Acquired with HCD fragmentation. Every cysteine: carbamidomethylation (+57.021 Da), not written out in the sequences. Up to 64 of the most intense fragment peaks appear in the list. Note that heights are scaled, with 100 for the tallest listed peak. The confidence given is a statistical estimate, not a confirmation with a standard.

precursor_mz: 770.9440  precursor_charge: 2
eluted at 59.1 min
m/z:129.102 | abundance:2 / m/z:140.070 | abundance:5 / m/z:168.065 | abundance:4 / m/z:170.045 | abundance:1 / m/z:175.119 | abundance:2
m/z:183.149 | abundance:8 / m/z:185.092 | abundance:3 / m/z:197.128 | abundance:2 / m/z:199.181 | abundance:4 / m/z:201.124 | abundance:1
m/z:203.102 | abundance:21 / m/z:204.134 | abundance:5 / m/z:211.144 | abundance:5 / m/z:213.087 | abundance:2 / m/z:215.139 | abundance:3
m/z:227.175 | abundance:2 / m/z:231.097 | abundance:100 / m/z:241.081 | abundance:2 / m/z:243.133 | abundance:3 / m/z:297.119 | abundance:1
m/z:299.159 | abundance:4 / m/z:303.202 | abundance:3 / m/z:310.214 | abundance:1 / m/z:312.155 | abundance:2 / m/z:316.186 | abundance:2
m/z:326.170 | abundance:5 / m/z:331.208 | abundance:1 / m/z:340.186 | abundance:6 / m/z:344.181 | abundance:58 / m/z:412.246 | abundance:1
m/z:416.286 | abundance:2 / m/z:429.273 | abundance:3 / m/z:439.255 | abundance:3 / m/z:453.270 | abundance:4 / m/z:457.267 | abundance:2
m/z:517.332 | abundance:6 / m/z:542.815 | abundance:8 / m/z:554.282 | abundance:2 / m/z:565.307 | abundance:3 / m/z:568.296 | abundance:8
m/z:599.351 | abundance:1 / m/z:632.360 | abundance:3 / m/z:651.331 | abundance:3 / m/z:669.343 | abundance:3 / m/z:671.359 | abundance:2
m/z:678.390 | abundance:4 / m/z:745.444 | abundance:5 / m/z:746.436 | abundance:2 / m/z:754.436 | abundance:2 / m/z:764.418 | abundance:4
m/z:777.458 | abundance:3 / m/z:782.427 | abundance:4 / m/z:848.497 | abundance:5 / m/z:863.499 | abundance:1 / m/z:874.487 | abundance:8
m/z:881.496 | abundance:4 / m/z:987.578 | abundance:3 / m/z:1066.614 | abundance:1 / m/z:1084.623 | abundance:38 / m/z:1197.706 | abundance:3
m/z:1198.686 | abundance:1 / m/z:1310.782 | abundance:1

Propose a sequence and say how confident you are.
TELLPIELDTLVGK (confidence 99%)

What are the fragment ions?
* 231.097 = b2+
* 344.181 = b3+
* 1084.623 = y10+
* 203.102 = a2+
* 183.149 = int LP-CO
* 568.296 = int PIELD
* 874.487 = y8+
* 542.815 = y10++
* 517.332 = y5+
* 340.186 = int PIE
* 326.170 = b3-H2O+
* 745.444 = y7+
* 211.144 = int LP
* 204.134 = y2+
* 453.270 = int ELLP
* 199.181 = int LL-CO
* 429.273 = a4+
* 303.202 = y3+
* 243.133 = int EL
* 632.360 = y6+
* 1197.706 = y11+
* 669.343 = int PIELDT
* 987.578 = y9+
* 215.139 = int TL
* 439.255 = b4-H2O+
* 197.128 = int TL-H2O
* 457.267 = b4+
* 213.087 = b2-H2O+
* 227.175 = int LL
* 129.102 = y1-H2O+
* 416.286 = y4+
* 316.186 = a3+
* 1066.614 = y10-H2O+
* 1310.782 = y12+
* 599.351 = y11++

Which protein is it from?
TGF-beta receptor type-2 (TGFBR2, P37173), residues 239 to 252.